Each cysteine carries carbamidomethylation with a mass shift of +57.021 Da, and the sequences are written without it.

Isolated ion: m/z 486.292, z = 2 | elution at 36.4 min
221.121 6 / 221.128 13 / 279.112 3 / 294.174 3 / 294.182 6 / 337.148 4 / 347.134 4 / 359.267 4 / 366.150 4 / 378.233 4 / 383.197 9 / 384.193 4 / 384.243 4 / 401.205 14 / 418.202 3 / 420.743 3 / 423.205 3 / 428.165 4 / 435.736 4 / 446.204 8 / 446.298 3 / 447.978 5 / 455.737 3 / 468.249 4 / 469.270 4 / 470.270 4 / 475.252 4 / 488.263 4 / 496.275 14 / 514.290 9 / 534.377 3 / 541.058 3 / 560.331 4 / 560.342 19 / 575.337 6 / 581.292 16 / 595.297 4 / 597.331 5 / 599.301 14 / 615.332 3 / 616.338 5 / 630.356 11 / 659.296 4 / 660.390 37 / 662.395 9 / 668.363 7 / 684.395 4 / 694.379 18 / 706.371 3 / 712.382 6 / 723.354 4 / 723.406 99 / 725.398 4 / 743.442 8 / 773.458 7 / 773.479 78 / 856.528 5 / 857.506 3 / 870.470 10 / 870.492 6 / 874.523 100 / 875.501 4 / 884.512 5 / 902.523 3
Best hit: PTLGETIIK
Estimated confidence: 99%
PTMs: none; Molecular formula: C44H78N10O14; Monoisotopic mass: 970.5699 Da; Share of listed intensity explained: 41%; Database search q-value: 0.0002; Organism: Candidatus Lokiarchaeum; Neutral mass: 970.569 Da; Residues the ladder does not order: G4-T6, I8-K9
Labelled peaks: 874.523 -> y8, 773.479 -> y7, 660.390 -> y6, 694.379 -> b7-H2O, 581.292 -> b6-H2O, 599.301 -> b6, 712.382 -> b7, 294.182 -> b3-H2O, 378.233 -> y7-H2O(2+), 857.506 -> y8-NH3

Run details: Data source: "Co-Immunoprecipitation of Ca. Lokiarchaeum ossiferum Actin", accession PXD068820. The sample was sourced from Candidatus Lokiarchaeum ossiferum. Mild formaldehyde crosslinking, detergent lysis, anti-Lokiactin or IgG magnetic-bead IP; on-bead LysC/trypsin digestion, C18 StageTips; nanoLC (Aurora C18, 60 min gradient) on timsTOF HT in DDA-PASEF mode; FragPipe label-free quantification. Experimental condition: material: formaldehyde-crosslinked cell lysate; treatment: IgG beads (control); extract: immunoprecipitation, on-bead digest. Digestion enzyme: trypsin. Run on timsTOF HT.